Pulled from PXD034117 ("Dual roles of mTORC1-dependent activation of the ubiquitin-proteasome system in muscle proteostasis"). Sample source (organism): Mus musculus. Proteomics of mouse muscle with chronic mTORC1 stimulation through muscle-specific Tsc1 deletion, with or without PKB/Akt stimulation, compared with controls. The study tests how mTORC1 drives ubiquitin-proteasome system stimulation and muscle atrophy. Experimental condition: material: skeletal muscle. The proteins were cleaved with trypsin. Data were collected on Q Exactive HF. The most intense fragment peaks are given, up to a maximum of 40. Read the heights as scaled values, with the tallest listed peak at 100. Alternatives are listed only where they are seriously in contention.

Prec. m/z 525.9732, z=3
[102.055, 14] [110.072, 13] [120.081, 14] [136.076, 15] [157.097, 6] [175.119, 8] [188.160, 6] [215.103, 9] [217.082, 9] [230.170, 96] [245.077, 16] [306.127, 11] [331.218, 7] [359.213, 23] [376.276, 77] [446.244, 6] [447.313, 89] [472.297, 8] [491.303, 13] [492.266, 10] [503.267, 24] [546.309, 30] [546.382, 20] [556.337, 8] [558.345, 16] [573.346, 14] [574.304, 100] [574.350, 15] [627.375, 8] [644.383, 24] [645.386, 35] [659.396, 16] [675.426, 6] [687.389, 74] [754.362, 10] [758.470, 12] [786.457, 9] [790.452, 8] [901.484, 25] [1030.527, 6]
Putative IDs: {"[+229.1629]-ESGALVDEVAK[+229.1629]": "99%"}
Matched intensity: 73%; Bonds covered: 10 of 10; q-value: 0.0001
Peak identities: 376.276 y1+ | 447.313 y2+ | 546.382 y3+ | 675.426 y4+ | 790.452 y5+ | 359.213 b1+ | 446.244 b2+ | 503.267 b3+ | 574.304 b4+ | 687.389 b5+ | 786.457 b6+ | 901.484 b7+ | 1030.527 b8+ | 331.218 a1+ | 546.309 a4+ | 659.396 a5+ | 215.103 internal-VD | 217.082 internal-DE-CO | 245.077 internal-DE | 102.055 imm(E) | 230.170 tag ion